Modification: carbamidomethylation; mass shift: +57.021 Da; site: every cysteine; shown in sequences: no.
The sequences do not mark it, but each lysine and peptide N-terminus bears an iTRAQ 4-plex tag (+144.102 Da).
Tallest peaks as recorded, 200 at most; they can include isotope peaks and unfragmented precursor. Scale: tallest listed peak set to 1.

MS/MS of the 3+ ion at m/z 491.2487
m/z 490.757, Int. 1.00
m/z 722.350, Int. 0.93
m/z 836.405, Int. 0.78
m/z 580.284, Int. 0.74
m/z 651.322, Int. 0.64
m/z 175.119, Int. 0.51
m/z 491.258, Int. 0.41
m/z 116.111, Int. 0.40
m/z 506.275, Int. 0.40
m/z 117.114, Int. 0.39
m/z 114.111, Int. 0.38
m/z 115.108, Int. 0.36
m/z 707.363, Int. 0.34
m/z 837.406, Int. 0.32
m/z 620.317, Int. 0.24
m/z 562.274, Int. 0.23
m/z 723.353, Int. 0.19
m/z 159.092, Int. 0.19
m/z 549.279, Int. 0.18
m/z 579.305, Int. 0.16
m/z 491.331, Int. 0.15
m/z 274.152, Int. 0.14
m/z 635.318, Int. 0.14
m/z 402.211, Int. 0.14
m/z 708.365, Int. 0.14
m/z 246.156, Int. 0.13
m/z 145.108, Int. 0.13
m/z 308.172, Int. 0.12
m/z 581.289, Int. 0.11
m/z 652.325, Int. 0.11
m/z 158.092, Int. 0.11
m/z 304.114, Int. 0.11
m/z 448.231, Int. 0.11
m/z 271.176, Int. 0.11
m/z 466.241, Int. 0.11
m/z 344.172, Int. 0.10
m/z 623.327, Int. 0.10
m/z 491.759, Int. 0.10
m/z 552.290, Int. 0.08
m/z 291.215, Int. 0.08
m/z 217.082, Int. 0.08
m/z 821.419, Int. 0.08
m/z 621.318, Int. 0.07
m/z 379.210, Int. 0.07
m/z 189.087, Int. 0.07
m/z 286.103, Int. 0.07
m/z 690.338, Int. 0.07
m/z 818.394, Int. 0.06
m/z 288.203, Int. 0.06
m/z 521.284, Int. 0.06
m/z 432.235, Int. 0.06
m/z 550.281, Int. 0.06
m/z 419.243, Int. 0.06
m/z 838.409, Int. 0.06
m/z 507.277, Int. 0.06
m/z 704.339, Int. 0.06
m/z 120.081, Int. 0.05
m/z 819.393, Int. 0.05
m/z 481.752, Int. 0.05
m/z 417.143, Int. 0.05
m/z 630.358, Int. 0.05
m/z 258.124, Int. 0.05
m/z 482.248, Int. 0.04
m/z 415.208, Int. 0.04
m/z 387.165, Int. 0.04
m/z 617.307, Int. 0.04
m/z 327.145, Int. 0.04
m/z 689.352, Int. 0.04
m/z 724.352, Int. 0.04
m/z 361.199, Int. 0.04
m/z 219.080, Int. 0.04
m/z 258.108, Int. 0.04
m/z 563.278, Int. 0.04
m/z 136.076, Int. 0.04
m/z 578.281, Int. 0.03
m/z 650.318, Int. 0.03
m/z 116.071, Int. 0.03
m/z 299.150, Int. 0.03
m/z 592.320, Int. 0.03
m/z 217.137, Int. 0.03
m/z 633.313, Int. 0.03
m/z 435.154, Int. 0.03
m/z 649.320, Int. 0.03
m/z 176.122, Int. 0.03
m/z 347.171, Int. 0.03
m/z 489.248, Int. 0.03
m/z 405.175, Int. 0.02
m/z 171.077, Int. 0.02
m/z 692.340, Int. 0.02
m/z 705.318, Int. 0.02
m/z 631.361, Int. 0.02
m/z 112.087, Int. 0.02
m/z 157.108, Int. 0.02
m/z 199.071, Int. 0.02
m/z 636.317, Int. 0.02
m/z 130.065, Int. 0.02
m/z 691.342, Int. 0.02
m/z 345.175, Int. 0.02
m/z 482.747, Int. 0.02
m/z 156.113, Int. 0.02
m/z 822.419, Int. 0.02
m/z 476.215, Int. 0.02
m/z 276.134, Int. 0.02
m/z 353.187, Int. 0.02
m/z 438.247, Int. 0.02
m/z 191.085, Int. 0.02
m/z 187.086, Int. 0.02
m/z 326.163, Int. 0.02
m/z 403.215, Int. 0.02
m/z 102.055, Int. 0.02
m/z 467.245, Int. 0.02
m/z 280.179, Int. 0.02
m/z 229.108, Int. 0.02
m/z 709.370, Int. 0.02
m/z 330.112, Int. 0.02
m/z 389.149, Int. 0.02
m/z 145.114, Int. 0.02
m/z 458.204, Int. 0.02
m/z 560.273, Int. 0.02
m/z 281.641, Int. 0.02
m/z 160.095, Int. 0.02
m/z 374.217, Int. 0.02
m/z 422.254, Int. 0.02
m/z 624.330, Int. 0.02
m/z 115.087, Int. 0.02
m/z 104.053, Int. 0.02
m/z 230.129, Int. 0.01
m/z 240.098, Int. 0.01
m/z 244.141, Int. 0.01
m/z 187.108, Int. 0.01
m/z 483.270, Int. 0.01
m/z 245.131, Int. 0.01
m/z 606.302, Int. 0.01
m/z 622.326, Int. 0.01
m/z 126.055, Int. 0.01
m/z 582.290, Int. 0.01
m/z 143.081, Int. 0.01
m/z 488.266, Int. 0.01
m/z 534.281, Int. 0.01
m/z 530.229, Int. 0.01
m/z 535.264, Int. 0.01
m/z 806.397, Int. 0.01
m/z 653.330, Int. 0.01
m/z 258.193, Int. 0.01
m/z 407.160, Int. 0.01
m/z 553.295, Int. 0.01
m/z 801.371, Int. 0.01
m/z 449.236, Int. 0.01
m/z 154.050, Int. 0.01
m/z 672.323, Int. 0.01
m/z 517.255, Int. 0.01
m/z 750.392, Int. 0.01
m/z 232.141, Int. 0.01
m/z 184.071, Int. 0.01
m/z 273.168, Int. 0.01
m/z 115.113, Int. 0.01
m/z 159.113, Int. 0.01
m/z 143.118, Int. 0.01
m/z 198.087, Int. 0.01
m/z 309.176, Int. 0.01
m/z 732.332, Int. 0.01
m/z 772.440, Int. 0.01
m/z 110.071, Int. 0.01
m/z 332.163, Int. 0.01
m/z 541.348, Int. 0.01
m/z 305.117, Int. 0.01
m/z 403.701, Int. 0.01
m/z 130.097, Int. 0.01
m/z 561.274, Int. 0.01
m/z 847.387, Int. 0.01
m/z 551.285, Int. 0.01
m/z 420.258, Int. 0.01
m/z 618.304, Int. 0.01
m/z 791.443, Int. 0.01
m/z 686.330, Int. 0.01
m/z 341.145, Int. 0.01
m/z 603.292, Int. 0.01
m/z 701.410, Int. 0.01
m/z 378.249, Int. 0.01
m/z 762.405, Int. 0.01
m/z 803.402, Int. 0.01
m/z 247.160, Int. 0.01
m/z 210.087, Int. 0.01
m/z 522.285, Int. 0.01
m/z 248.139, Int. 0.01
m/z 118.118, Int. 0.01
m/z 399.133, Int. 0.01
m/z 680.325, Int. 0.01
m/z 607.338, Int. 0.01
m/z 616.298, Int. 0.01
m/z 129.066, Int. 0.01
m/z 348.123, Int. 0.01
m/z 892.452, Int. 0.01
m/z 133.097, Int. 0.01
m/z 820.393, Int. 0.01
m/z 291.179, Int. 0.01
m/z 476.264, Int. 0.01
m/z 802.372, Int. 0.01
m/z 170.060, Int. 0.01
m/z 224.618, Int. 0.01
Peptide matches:
  YASNAVSESMIR, probability 0.99
Formula: C59[13C]3H102N17[15N]O21S
Mass error: -1.1 ppm
Matched intensity: 53%
Bond coverage: 11 of 11
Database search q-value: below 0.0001
Order not fixed by the main ion series: none
Fragment annotation: 102.06: immonium E, 104.05: immonium M, 112.09: immonium R-NH3, 114.11: reporter ion, 115.11: reporter ion, 115.11: reporter ion, 116.11: reporter ion, 117.11: reporter ion, 118.12: reporter ion iso1, 136.08: immonium Y, 145.11: tag ion, 157.11: y(1)-H2O, 158.09: y(1)-NH3, 159.11: int VS-CO, 175.12: y(1), 176.12: y(1) iso1, 187.11: int VS, 189.09: int SE-CO, 191.09: int SM-CO, 199.07: int SE-H2O, 217.08: int SE, 219.08: int SM, 245.13: y(4)-NH3++, 271.18: y(2)-NH3, 280.18: a(1), 286.10: int SES-H2O, 288.20: y(2), 304.11: int SES, 305.12: int SES iso1, 308.17: b(1), 309.18: b(1) iso1, 330.11: int ESM-H2O, 332.16: int SMI, 348.12: int ESM, 361.20: b(2)-H2O, 379.21: b(2), 419.24: y(3), 435.15: int SESM, 438.25: a(3), 448.23: b(3)-H2O, 449.24: b(3)-H2O iso1, 466.24: b(3), 467.25: b(3) iso1, 488.27: y(4)-H2O, 489.25: y(4)-NH3, 506.28: y(4), 507.28: y(4) iso1, 552.29: a(4), 553.30: a(4) iso1, 562.27: b(4)-H2O, 563.28: b(4)-H2O iso1, 580.28: b(4), 581.29: b(4) iso1, 582.29: b(4) iso2, 617.31: y(5)-H2O, 623.33: a(5), 624.33: a(5) iso1, 633.31: b(5)-H2O, 635.32: y(5), 636.32: y(5) iso1, 651.32: b(5), 652.33: b(5) iso1, 653.33: b(5) iso2, 704.34: y(6)-H2O, 705.32: y(6)-NH3, 722.35: y(6), 723.35: y(6) iso1, 724.35: y(6) iso2, 750.39: b(6), 803.40: y(7)-H2O, 821.42: y(7), 822.42: y(7) iso1, 892.45: y(8)

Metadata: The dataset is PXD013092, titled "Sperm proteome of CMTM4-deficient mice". The sample material stems from Mus musculus. Recorded for this sample: material: sperm; itraq mix: Cmtm4 knockout and wild type. Digest: trypsin. Instrument of acquisition: Q Exactive.